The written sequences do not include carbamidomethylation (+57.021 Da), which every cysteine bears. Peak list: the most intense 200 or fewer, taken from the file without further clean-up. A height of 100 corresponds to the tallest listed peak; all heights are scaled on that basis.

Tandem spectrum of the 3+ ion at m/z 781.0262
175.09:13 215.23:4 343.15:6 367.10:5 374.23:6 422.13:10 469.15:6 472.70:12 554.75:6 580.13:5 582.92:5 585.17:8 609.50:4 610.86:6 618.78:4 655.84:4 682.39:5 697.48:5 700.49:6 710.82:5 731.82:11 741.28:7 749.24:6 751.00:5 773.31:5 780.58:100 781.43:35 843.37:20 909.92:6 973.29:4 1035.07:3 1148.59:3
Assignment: no reliable match
Measured neutral mass: 2340.057 Da

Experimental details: The sample originates from Homo sapiens. The sample: material: purified recombinant Drp1 protein; extract: in-gel trypsin digest. Spectra were acquired on Orbitrap Fusion. The fragment scans are low resolution (about ±0.5 m/z).